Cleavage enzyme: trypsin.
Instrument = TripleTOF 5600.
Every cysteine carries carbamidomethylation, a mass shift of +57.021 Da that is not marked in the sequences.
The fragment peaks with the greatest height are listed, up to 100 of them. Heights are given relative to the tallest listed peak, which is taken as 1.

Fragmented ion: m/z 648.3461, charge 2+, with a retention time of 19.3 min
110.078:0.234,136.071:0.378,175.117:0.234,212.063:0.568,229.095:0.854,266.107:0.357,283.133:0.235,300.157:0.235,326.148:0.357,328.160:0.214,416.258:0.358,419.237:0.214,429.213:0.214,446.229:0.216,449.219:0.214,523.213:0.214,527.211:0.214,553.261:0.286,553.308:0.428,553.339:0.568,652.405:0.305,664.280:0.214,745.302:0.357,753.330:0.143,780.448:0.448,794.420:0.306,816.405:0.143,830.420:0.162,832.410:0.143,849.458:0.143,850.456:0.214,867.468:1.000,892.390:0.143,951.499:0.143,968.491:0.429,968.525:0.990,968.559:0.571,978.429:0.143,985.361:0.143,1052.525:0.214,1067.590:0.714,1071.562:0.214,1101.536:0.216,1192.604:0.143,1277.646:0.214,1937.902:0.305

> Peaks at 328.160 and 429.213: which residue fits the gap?
The difference is 101.053, which corresponds to threonine (T), residue mass 101.048.

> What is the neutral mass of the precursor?
1294.678 Da. Working: subtract the proton mass 1.00728 from the m/z, then multiply by 2.

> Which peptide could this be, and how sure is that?
NNVTSQVHQLR - 0.99

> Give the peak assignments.
y1 = 175.117 | b2-NH3 = 212.063 | b2 = 229.095 | b3 = 328.160 | y3 = 416.258 | b4 = 429.213 | y6 = 780.448 | y7-H2O = 849.458 | y7-NH3 = 850.456 | y7 = 867.468 | y8-NH3 = 951.499 | y8 = 968.525 | y9 = 1067.590

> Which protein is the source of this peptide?
Nesprin-2 (Syne2, Q6ZWQ0), residues 5245 to 5255.